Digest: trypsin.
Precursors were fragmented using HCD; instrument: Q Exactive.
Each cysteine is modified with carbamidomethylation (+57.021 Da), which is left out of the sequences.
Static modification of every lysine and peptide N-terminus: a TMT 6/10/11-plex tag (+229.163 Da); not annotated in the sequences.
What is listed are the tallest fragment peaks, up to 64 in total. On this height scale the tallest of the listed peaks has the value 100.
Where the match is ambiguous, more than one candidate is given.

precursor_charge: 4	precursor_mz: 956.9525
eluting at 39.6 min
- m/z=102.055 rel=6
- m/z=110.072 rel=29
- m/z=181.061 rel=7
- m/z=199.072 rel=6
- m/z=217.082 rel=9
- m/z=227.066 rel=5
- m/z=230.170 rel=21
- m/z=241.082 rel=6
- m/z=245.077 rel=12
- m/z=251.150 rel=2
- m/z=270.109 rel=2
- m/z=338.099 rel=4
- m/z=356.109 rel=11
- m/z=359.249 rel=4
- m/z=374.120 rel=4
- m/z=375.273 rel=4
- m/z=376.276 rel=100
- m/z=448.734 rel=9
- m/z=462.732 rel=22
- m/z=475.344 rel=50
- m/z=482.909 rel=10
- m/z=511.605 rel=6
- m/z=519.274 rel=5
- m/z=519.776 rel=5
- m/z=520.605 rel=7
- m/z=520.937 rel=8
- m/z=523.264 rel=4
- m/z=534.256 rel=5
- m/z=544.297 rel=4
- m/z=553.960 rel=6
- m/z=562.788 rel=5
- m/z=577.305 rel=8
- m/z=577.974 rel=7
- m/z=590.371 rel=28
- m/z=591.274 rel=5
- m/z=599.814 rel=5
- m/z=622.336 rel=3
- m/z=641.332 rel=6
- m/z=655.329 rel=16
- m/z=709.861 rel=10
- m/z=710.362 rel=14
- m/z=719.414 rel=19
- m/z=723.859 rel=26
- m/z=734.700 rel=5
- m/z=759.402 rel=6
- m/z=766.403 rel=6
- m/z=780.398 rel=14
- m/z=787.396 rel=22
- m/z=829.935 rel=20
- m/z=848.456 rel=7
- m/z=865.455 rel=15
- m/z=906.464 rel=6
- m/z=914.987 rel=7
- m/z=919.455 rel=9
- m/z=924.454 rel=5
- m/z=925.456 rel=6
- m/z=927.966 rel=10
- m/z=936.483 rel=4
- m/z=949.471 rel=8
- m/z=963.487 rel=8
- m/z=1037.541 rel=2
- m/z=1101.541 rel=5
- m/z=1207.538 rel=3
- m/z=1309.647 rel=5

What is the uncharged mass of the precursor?
The m/z less the proton mass (1.00728), all multiplied by 4, is 3823.781 Da.

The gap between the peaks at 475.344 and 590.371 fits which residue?
The two peaks differ by 115.027; this matches aspartate (D), residue mass 115.027.

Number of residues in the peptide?
31 amino acid residues.

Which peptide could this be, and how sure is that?
CGSGPVHISGQHLVAVEEDAESEDEDEEDVK
Confidence in the match: very strong

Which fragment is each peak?
y1: 376.276
y2: 475.344
y3: 590.371
y4: 719.414
y5: 848.456
y6: 963.487
b3: 534.256
b4: 591.274
b6: 787.396
b7: 924.454
b7^2: 462.732
b8: 1037.541
b8^2: 519.274
b9^2: 562.788
b11: 1309.647
b11^2: 655.329
b12^2: 723.859
b12^3: 482.909
b13^2: 780.398
b13^3: 520.605
b14^2: 829.935
b15^2: 865.455
b15^3: 577.305
b16^2: 914.987
b19^2: 1101.541
b19^3: 734.700
y1-NH3: 359.249
a6: 759.402
int(ES-H2O): 199.072
int(ES): 217.082
int(ED-H2O): 227.066
int(ED): 245.077
int(HI): 251.150
int(EED-H2O): 356.109
int(EED): 374.120
immonium E: 102.055
immonium H: 110.072
tag ion: 230.170
b8^2 isotope: 519.776
b13^3 isotope: 520.937